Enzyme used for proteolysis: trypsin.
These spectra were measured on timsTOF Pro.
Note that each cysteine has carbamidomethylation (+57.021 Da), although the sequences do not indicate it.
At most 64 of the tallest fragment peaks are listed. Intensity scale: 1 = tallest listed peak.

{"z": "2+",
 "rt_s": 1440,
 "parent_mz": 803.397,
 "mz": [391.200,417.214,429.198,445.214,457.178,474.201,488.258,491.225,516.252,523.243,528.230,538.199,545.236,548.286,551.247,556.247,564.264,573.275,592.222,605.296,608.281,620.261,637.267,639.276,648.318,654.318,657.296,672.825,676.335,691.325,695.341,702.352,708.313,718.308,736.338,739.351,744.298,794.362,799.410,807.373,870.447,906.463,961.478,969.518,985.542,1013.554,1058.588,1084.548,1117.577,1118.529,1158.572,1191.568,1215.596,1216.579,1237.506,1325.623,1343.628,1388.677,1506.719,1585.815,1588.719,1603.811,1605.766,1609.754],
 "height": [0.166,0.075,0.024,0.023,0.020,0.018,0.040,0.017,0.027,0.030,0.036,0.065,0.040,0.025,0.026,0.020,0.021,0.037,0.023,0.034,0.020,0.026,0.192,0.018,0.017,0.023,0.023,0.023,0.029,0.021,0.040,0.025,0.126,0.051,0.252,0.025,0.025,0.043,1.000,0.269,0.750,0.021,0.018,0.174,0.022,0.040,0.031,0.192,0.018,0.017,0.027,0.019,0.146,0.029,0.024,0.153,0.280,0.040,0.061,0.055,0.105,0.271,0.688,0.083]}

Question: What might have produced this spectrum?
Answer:
1. VYQMDVAPDVAGANR [99%]

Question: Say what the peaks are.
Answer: 391.200 (b3) | 417.214 (y4) | 474.201 (int QMDV) | 488.258 (y5) | 538.199 (int YQMD) | 608.281 (y12^2) | 637.267 (b5) | 702.352 (y7) | 736.338 (b6) | 799.410 (y8) | 807.373 (b7) | 870.447 (y9) | 969.518 (y10) | 1084.548 (y11) | 1118.529 (b10) | 1215.596 (y12) | 1325.623 (y13-18) | 1343.628 (y13) | 1506.719 (y14)